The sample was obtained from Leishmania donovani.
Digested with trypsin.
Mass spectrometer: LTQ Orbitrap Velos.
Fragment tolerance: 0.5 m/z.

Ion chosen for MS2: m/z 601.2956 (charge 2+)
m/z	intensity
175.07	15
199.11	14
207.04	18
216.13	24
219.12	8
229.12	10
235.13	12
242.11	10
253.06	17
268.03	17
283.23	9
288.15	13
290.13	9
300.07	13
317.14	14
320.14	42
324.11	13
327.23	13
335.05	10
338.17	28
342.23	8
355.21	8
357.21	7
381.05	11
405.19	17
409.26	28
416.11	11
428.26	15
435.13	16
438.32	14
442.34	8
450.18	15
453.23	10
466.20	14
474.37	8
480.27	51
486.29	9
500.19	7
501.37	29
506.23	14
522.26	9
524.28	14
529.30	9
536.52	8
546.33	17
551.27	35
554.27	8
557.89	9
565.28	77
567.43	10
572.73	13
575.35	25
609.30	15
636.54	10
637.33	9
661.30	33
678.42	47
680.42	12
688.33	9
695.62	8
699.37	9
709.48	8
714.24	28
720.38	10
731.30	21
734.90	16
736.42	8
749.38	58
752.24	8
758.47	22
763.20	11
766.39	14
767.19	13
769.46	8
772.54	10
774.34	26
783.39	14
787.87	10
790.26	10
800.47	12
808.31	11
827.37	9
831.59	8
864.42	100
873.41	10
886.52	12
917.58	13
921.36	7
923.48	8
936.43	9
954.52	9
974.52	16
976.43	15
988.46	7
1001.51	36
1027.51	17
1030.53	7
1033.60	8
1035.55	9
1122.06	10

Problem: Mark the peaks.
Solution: y1 (175.07) | y3 (405.19) | y4 (565.28) | y5 (678.42) | y6 (749.38) | y7 (864.42) | y8 (1001.51) | y8(2+) (501.37) | y9(2+) (557.89) | b3 (338.17) | b4 (453.23) | b5 (524.28) | b9 (1027.51) | y5-17 (661.30) | b3-18 (320.14) | b4-18 (435.13) | b5-18 (506.23)

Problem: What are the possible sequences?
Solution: SLHDAIC(+57.02)MVR
How sure: 0.99

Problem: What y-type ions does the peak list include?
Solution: y1, y3, y4, y5, y6, y7, y8 and y9.

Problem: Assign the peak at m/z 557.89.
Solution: The signal at m/z 557.89 is annotated y9(2+): the last 9 residues (LHDAICMVR), charge 2+.

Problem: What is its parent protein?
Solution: T-complex protein 1 subunit epsilon (CGC20_33865, A0A3S7X5D6), residues 395 to 404.

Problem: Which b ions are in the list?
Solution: b3, b4, b5 and b9.